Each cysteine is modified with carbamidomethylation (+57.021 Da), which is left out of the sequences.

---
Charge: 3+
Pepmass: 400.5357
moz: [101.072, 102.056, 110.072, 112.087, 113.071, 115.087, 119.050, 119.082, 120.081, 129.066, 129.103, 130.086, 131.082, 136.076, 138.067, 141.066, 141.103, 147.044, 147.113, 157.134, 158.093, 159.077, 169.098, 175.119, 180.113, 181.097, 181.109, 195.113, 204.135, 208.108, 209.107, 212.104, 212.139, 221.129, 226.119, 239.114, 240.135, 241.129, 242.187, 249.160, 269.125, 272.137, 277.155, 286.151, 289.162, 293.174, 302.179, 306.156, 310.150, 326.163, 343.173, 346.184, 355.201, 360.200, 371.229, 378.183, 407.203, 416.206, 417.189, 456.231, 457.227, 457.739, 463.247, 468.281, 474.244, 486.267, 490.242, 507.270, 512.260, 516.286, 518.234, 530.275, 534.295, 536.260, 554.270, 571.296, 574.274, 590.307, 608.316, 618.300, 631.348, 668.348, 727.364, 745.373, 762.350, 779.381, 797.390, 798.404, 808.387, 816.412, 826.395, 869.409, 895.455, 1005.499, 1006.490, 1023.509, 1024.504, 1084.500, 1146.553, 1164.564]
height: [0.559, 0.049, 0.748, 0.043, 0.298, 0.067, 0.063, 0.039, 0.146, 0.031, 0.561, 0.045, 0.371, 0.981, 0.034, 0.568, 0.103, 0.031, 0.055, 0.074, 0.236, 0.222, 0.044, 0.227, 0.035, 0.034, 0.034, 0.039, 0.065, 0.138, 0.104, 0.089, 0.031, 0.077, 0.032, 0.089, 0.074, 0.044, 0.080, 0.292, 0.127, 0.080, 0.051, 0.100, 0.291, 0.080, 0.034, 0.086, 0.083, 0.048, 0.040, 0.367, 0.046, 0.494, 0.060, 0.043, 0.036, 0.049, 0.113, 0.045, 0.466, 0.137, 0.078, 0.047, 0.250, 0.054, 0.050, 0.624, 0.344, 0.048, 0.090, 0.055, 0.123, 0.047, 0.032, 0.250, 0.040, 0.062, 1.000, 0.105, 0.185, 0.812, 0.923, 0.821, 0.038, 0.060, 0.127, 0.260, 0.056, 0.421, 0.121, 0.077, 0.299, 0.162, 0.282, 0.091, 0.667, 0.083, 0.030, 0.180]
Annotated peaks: 175.119 is y1 +R, 289.162 is y3 +GG, 360.200 is y4 +A, 507.270 is y5 +F, 608.316 is y6 +T, 745.373 is y7 +H, 816.412 is y8 +A, 159.077 is b2 +GT, 158.093 is y1-NH3, 272.137 is y3-NH3, 343.173 is y4-NH3, 490.242 is y5-NH3, 590.307 is y6-H2O, 727.364 is y7-H2O, 798.404 is y8-H2O, 895.455 is y9-H2O, 1023.509 is y10-H2O, 1024.504 is y10-NH3, 512.260 is y10-H2O 2+, 141.066 is b2-H2O, 269.125 is b3-H2O, 574.274 is b6-H2O, 131.082 is a2, 129.066 is int. AG, 141.103 is int. PA-CO, 169.098 is int. PA, 226.119 is int. QP, 239.114 is int. HT, 306.156 is int. PAH, 310.150 is int. AHT, 407.203 is int. PAHT, 554.270 is int. PAHTF, 101.072 is imm Q, 110.072 is imm H, 112.087 is imm R-NH3, 120.081 is imm F
What it could be:
  GTQPAHTFAGGR, very high, 99%
Modified residues: none
Calculated mass: 1198.5843 Da
Species: Trypanosoma brucei
Residues the ladder does not order: G1-T2, Q3-P4

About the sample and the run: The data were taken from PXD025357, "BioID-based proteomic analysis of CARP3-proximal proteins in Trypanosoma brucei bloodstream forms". Sampled organism(s): Trypanosoma brucei. Experimental condition: material: cells; time: bloodstream form. Digestion enzyme: trypsin. Spectra were acquired on Q Exactive. Fragment m/z values are singly charged equivalents where a charge could be assigned, and as recorded otherwise.